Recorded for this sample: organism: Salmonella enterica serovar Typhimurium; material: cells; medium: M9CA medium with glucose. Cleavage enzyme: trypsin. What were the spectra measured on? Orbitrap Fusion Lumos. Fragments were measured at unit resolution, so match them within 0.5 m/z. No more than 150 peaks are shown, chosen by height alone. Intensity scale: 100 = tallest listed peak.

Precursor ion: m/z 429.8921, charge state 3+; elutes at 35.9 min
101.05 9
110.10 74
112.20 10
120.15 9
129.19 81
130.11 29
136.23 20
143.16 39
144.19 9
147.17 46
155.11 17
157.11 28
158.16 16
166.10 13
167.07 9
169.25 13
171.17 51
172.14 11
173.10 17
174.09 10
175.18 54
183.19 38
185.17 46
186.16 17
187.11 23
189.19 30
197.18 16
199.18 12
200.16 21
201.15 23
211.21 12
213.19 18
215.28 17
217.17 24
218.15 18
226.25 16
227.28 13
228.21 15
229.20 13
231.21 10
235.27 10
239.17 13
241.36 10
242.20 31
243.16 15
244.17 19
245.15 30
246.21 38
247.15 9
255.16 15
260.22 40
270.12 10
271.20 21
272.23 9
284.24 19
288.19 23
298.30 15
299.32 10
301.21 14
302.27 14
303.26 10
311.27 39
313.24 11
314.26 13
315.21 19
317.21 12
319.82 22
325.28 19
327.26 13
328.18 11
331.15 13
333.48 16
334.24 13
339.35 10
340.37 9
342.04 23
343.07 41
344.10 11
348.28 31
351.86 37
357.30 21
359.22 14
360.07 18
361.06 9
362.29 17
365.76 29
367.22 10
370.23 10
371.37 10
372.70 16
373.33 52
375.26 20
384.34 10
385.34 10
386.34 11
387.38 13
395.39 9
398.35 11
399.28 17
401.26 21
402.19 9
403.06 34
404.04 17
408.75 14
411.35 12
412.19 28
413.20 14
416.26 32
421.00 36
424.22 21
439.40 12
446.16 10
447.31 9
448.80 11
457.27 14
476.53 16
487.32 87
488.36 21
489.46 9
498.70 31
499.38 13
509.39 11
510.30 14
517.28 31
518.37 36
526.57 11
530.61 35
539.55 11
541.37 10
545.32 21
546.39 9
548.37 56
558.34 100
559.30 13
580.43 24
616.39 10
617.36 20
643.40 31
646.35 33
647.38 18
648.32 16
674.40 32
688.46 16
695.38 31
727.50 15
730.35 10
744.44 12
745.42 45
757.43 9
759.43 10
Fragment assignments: 558.34 y5, 487.32 y4, 110.10 Imm-H, 175.18 y1, 530.61 y8++, 416.26 y3, 695.38 y6, 348.28 y6++, 580.43 y9++, 288.19 y2, 488.36 y4 13C, 375.26 b3, 228.21 b2, 559.30 y5 13C, 730.35 b5
Best hit: KVM(ox)W(diox)HAAQIR
Chance of being right: 90%
PTMs: oxidation on M3 and dioxidation on W4
Chemical formula: C56H90N18O15S
Theoretical neutral mass: 1286.6554 Da
Matched intensity: 18%
Bond coverage: 9 of 9
Precursor neutral mass: 1286.654 Da